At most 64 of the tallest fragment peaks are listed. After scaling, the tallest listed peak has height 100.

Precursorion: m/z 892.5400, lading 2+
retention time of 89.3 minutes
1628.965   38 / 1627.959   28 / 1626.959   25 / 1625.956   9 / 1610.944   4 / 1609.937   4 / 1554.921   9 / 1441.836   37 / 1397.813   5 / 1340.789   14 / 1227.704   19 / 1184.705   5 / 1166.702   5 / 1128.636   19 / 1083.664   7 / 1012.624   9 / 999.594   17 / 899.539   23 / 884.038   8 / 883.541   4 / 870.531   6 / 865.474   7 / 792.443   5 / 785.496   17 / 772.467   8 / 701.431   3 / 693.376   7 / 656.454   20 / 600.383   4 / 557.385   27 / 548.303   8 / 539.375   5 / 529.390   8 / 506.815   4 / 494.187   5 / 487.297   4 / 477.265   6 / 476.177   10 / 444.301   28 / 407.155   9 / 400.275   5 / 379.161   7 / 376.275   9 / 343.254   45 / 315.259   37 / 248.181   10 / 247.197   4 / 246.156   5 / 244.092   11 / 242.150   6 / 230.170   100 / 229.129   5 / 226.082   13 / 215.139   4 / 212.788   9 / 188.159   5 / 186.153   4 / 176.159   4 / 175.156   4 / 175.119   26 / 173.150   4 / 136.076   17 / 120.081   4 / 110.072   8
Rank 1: [TMT6plex]-ITLVENIATLQIAR [very strong]
Calculated monoisotopic mass: 1783.0770 Da | Bonds covered: 12 of 13 | Order not shown by the fragments: Q11-I12
Matched peaks:
175.12  y1
215.14  internal TL
226.08  internal EN-H2O
229.13  y2-NH3
230.17  whole tag
242.15  internal LQ
244.09  internal EN
246.16  y2
315.26  a1
343.25  b1
444.30  b2
487.30  y4
529.39  a3
539.38  b3-H2O
557.39  b3
600.38  y5
656.45  b4
701.43  y6
772.47  y7
785.50  b5
883.54  parent-H2O²⁺
884.04  parent-NH3²⁺
899.54  b6
999.59  y9
1012.62  b7
1083.66  b8
1128.64  y10
1166.70  b9-H2O
1184.71  b9
1227.70  y11
1340.79  y12
1441.84  y13

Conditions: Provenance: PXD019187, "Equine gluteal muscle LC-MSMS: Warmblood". The origin of the sample is Equus caballus. Sample details: strain: Warmblood; material: gluteus medius muscle; mixed groups: myofibrillar myopathy and control horses in one TMT10 set; extract: RIPA buffer protein extract, tryptic peptides. Proteins were digested with trypsin. The peptides were measured on Q Exactive HF.